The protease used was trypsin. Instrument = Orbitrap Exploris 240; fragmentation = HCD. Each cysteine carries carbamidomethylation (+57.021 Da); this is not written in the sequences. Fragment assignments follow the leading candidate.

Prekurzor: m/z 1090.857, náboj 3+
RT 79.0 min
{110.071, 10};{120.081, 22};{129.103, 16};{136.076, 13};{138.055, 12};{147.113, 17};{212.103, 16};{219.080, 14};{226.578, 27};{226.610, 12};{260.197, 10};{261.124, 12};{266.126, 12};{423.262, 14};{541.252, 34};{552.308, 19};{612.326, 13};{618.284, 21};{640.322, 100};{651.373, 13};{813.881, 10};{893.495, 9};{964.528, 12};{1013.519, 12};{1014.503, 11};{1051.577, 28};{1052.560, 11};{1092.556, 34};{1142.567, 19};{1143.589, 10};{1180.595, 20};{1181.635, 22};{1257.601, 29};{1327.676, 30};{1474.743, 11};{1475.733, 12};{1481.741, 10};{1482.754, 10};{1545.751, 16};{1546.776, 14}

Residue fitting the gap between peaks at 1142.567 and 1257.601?
Delta = 115.034; match: aspartate (D) (residue mass 115.027).

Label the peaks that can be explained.
147.113 (y1) | 260.197 (y2) | 423.262 (y3) | 552.308 (y4) | 651.373 (y5) | 893.495 (y7) | 964.528 (y8) | 1051.577 (y9) | 1180.595 (y10) | 1327.676 (y11) | 1474.743 (y12) | 1545.751 (y13) | 266.126 (b3) | 541.252 (b5) | 640.322 (b6) | 1013.519 (b9) | 1142.567 (b10) | 1257.601 (b11) | 813.881 (b15^2) | 129.103 (y1-H2O) | 612.326 (a6) | 212.103 (PN internal) | 219.080 (AM(+15.99) internal) | 261.124 (PY internal) | 110.071 (immonium H) | 120.081 (immonium F) | 136.076 (immonium Y)

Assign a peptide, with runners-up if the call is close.
AGHFQVPYLEDPNTGVAM(+15.99)FESAEIVEYLK
Match probability: 99%
Other contenders: -

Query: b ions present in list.
b3, b5, b6, b9, b10, b11 and b15.

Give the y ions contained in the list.
y1, y2, y3, y4, y5, y7, y8, y9, y10, y11, y12 and y13.